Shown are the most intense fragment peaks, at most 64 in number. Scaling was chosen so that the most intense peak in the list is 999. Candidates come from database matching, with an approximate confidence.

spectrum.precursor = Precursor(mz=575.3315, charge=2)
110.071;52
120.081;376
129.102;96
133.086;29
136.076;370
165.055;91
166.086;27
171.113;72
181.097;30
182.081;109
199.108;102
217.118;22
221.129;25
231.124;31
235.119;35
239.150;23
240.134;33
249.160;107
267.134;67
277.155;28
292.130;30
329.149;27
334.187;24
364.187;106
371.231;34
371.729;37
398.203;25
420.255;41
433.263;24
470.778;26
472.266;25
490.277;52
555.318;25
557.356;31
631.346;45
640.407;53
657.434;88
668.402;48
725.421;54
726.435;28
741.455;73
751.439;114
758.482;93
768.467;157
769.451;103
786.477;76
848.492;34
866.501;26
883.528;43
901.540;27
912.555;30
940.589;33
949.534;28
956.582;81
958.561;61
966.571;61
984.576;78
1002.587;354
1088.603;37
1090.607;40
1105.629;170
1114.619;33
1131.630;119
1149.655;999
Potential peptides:
* RRKMLTPTF [good, 90%]
Modified residues: none
Mass error: -0.3 ppm
Bonds covered: 3 of 8
Protein: Cytochrome P450 4V2 (CYP4V2, Q6ZWL3)
Species: Homo sapiens
Fragment annotation: precursor (1149.655); imm F (120.081); b6-18 (768.467); y3 (364.187); b6-17 (769.451); a6 (758.482); a8 (956.582); b8 (984.576); b6 (786.477); y2 (267.134); b8-18 (966.571); b5-17 (668.402); b7 (883.528); y1 (166.086); b7-17 (866.501); b4-17 (555.318); b7-18^2 (433.263)

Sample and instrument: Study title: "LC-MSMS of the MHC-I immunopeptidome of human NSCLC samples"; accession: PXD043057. The sample under study is from Homo sapiens. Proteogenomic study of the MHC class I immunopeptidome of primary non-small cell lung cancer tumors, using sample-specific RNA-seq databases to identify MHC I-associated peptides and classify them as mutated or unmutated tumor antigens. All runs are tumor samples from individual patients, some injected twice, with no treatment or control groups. No enzymatic digestion preceded the measurement of these peptides. The data come from orbitrap.